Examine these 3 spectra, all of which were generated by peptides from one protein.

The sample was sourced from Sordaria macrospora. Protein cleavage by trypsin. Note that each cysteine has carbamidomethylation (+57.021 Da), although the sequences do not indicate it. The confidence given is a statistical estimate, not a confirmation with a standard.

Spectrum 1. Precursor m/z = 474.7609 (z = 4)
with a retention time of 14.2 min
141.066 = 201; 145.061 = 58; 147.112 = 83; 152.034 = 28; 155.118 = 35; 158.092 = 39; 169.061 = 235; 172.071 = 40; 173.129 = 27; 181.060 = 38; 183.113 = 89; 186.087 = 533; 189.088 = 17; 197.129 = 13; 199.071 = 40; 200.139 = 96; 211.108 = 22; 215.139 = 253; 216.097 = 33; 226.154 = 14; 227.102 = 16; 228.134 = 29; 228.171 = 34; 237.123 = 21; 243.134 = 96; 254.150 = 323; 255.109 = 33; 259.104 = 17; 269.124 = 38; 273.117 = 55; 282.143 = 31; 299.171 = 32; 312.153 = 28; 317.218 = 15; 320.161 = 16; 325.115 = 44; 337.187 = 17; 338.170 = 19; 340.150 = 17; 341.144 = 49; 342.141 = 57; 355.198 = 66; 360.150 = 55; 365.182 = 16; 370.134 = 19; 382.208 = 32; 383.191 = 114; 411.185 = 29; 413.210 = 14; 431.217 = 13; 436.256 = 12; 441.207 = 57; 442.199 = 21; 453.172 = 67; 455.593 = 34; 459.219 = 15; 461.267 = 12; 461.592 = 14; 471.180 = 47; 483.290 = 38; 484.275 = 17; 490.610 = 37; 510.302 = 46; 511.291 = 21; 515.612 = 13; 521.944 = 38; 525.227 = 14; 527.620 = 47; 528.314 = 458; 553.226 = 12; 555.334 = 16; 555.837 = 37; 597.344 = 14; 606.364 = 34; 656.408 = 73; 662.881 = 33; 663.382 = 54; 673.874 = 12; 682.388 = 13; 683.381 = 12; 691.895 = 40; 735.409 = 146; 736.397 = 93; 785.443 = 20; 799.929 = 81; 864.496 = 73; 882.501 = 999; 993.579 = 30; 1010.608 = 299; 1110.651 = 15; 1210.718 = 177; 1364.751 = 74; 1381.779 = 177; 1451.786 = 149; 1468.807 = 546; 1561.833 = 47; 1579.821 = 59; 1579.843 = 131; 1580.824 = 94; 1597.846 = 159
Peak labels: 147.112 -> y1, 317.218 -> y3, 528.314 -> y5, 656.408 -> y6, 785.443 -> y7, 882.501 -> y8, 1010.608 -> y9, 555.334 -> y10²⁺, 1210.718 -> y11, 662.881 -> y12²⁺, 1381.779 -> y13, 461.267 -> y13³⁺, 1468.807 -> y14, 1597.846 -> y15, 186.087 -> b2, 299.171 -> b3, 1579.821 -> b15, 511.291 -> y5-NH3, 864.496 -> y8-H2O, 993.579 -> y9-NH3, 597.344 -> y11-NH3²⁺, 1364.751 -> y13-NH3, 682.388 -> y13-H2O²⁺, 1451.786 -> y14-NH3, 1579.843 -> y15-H2O, 1580.824 -> y15-NH3, 169.061 -> b2-NH3, 282.143 -> b3-NH3, 411.185 -> b4-NH3, 158.092 -> a2, 145.061 -> internal SG, 172.071 -> internal GN, 200.139 -> internal NL-CO, 215.139 -> internal LE-CO, 216.097 -> internal NT, 226.154 -> internal KP, 227.102 -> internal PE, 228.134 -> internal NL, 228.171 -> internal VK, 243.134 -> internal LE, 255.109 -> internal GNT-H2O, 259.104 -> internal SGN, 269.124 -> internal PNG, 273.117 -> internal GNT, 337.187 -> internal KPE-H2O, 355.198 -> internal KPE, 360.150 -> internal SGNT, 382.208 -> internal PNGI, 483.290 -> internal KPEK
Putative IDs: {"ANLESGNTVKPEKPNGIK": "99%"}

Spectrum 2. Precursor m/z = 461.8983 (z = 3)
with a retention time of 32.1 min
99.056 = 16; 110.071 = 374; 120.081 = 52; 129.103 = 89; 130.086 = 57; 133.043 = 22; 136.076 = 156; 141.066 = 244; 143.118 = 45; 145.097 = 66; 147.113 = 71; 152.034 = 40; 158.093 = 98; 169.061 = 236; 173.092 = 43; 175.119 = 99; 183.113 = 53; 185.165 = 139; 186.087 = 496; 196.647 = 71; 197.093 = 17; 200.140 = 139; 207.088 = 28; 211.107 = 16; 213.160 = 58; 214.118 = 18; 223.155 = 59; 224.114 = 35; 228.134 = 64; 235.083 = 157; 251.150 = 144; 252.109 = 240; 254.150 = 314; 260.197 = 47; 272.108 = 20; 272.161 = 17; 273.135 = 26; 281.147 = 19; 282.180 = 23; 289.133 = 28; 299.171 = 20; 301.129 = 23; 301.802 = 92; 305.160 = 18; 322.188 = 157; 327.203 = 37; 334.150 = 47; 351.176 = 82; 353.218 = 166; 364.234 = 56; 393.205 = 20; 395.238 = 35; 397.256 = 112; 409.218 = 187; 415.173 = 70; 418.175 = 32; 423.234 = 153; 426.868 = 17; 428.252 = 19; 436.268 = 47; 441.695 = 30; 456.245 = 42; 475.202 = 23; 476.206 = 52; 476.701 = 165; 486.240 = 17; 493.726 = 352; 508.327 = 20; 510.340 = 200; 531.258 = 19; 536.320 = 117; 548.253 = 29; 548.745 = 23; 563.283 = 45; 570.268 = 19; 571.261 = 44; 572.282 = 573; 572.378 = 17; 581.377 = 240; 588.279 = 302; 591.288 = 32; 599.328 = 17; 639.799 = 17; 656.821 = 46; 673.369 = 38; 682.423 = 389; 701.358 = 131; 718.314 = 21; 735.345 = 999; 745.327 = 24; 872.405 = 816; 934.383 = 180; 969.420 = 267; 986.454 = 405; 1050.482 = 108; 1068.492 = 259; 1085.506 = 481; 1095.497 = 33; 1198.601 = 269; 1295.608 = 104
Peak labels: 175.119 -> y1, 322.188 -> y2, 409.218 -> y3, 572.282 -> y4, 735.345 -> y5, 872.405 -> y6, 986.454 -> y7, 493.726 -> y7²⁺, 1085.506 -> y8, 1198.601 -> y9, 656.821 -> y10²⁺, 186.087 -> b2, 299.171 -> b3, 305.160 -> y2-NH3, 718.314 -> y5-NH3, 969.420 -> y7-NH3, 1068.492 -> y8-NH3, 591.288 -> y9-NH3²⁺, 1295.608 -> y10-NH3, 169.061 -> b2-NH3, 158.093 -> a2, 185.165 -> internal IV-CO, 200.140 -> internal NI-CO, 213.160 -> internal IV, 214.118 -> internal VN, 224.114 -> internal NH-CO, 228.134 -> internal NI, 252.109 -> internal NH, 273.135 -> internal HY-CO, 301.129 -> internal HY, 327.203 -> internal NIV, 351.176 -> internal VNH, 415.173 -> internal NHY, 110.071 -> H immonium, 120.081 -> F immonium, 136.076 -> Y immonium
Putative IDs: {"ANIVNHYYSFR": "99%"}

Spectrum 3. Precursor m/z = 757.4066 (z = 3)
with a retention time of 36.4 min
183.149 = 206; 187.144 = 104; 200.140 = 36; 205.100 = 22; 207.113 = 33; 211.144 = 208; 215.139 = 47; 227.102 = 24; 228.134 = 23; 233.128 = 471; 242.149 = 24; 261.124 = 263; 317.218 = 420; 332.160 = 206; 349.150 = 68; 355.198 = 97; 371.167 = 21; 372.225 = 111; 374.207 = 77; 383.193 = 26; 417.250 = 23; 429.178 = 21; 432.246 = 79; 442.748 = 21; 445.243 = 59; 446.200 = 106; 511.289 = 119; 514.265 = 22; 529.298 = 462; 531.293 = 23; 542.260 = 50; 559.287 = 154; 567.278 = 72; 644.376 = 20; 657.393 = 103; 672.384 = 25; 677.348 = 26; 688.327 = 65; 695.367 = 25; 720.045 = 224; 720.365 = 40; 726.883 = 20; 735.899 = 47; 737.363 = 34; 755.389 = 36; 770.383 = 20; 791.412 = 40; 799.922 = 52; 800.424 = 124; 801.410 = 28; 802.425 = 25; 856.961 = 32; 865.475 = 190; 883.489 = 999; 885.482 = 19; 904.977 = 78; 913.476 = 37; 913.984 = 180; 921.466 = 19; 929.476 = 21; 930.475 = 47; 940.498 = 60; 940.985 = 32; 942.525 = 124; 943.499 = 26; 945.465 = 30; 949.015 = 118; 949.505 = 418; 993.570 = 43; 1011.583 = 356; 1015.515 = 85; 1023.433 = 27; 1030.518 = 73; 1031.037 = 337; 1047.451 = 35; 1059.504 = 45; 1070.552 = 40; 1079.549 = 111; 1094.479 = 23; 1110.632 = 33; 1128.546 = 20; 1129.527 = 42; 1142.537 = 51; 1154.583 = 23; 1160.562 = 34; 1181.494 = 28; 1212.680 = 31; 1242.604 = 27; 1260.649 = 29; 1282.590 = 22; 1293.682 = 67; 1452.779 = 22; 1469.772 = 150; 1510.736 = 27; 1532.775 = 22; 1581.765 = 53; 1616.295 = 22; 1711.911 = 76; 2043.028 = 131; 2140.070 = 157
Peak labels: 317.218 -> y3, 432.246 -> y4, 529.298 -> y5, 657.393 -> y6, 883.489 -> y8, 1011.583 -> y9, 799.922 -> y15²⁺, 1711.911 -> y16, 913.476 -> y17²⁺, 949.015 -> y18²⁺, 211.144 -> b2, 374.207 -> b3, 445.243 -> b4, 559.287 -> b5, 801.410 -> b7, 945.465 -> b9, 1059.504 -> b10, 1160.562 -> b11, 865.475 -> y8-H2O, 993.570 -> y9-H2O, 1452.779 -> y14-NH3, 726.883 -> y14-NH3²⁺, 791.412 -> y15-NH3²⁺, 904.977 -> y17-NH3²⁺, 940.498 -> y18-NH3²⁺, 2043.028 -> y19-NH3, 2140.070 -> y20-NH3, 1070.552 -> y20-NH3²⁺, 542.260 -> b5-NH3, 1142.537 -> b11-H2O, 1242.604 -> b12-NH3, 183.149 -> a2, 417.250 -> a4, 531.293 -> a5, 200.140 -> internal NL-CO, 227.102 -> internal PE, 228.134 -> internal NL, 233.128 -> internal PY-CO, 261.124 -> internal PY, 332.160 -> internal PYA, 349.150 -> internal YAN, 355.198 -> internal KPE, 383.193 -> internal PN[+0.9840]GI, 446.200 -> internal PYAN, 567.278 -> internal PEKPN[+0.9840], 688.327 -> internal PYANLE
Putative IDs: {"IPYANLESGNTVKPEKPN[+0.9840]GIK": "99%"}

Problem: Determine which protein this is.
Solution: UDP-N-acetylglucosamine diphosphorylase (SMACR_12608, A0A8S9A7S6).

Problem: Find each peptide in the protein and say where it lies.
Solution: ANIVNHYYSFR (337-347), IPYANLESGNTVKPEKPNGIK (368-388), ANLESGNTVKPEKPNGIK (371-388).

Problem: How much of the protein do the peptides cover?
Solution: 32 out of 487 residues (7%).